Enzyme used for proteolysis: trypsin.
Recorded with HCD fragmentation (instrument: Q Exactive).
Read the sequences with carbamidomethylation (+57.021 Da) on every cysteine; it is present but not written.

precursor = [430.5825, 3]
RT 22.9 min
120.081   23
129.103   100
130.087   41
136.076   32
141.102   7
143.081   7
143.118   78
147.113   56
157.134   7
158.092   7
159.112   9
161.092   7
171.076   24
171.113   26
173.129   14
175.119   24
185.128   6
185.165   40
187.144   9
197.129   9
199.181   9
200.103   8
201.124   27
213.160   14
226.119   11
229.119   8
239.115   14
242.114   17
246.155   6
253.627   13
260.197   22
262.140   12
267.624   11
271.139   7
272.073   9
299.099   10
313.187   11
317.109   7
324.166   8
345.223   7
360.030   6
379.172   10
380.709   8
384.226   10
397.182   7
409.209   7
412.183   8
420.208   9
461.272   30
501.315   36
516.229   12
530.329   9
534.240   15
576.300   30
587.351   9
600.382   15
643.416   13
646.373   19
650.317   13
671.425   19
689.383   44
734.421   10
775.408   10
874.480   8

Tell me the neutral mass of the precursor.
Result 1288.726 Da; calc: (m/z − 1.00728) × 3.

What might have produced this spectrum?
HTASHILAQAIK
Assignment confidence: confident
Alternatives: n/a

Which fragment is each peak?
mz,ion
129.103,y(1)-H2O+
130.087,y(1)-NH3+
147.113,y(1)+
239.115,b(2)+
260.197,y(2)+
267.624,b(5)++
271.139,AQA internal
313.187,LAQ internal
324.166,b(6)++
379.172,b(4)-H2O+
380.709,b(7)++
384.226,LAQA internal
397.182,b(4)+
516.229,b(5)-H2O+
530.329,y(5)+
534.240,b(5)+
643.416,y(6)+

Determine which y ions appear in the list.
y1, y2, y5 and y6.

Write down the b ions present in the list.
b2, b4, b5, b6 and b7.

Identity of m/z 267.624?
The peak at m/z 267.624 belongs to b(5)++, i.e. the first 5 residues (HTASH), charge 2+.

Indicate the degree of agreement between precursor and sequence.
m/z (calc) = 430.5823; error = +0.4 ppm.